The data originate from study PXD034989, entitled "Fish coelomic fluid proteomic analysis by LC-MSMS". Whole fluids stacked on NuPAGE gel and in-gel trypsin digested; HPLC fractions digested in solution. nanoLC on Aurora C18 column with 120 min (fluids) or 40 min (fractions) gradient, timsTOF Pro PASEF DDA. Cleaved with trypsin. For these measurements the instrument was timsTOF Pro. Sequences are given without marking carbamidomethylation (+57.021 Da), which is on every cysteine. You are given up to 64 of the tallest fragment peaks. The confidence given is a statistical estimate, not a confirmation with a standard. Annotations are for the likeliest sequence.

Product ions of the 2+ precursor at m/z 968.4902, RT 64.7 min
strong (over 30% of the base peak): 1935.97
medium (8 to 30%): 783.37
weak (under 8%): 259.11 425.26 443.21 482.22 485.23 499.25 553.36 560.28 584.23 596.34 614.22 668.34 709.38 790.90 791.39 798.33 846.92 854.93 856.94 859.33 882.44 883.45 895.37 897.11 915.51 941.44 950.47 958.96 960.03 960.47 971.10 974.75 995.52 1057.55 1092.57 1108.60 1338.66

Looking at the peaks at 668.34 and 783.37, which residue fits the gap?
gap=115.03; residue=aspartate (D); residue mass=115.03

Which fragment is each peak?
y_3 425.26
b_4 485.23
internal-QQEL 499.25
y_5 668.34
y_6 783.37
y_13^2+ 790.90
y_14^2+ 854.93
y_7 882.44
b_8 941.44
y_8 995.52
y_9 1108.60
y_11 1338.66
precursor 1935.97

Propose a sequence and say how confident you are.
VQQELDDLLVDQDHLR
Estimated confidence: almost certain, 99%
Alternative assignments: -

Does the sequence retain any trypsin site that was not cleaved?
No, none.

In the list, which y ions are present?
y3, y5, y6, y7, y8, y9, y11, y13 and y14.